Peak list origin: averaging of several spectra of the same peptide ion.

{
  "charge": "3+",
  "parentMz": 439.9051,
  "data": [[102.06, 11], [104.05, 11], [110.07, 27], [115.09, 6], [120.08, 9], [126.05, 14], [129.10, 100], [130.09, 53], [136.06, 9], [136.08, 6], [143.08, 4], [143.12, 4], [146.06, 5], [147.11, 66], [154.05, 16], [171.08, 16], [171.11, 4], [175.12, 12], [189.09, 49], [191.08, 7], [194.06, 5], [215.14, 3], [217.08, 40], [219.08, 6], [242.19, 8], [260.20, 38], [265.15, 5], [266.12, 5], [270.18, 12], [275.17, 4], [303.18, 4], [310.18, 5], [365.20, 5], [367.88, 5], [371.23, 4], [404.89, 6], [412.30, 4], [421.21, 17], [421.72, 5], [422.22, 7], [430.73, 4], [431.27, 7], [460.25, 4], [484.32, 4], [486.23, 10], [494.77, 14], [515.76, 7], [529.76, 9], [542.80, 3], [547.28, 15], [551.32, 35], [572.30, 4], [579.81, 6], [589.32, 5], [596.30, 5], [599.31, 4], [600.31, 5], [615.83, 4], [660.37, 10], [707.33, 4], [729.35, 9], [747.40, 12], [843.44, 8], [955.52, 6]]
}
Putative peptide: SEIKRDAEELK, probability 0.99
Matched intensity: 57%; Backbone bonds with an ion: 7 of 10; From protein: Dual-action ribosomal maturation protein DarP (darP, P0A8X0); Protein positions: 30-40; Stretches of unproven order: R5-D6, A7-E9
Interpreted peaks:
m/z 147.11: y(1)
m/z 260.20: y(2)
m/z 589.32: y(5)
m/z 430.73: y(7)++
m/z 494.77: y(8)++
m/z 551.32: y(9)++
m/z 367.88: y(9)+++
m/z 615.83: y(10)++
m/z 217.08: b(2)
m/z 365.20: b(6)++
m/z 529.76: b(9)++
m/z 129.10: y(1)-H2O
m/z 130.09: y(1)-NH3
m/z 242.19: y(2)-H2O
m/z 371.23: y(3)-H2O
m/z 421.72: y(7)-H2O++
m/z 542.80: y(9)-NH3++
m/z 189.09: a(2)
m/z 102.06: imm(E)

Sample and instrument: The specimen is from Escherichia coli. MS2 fragmentation method: HCD.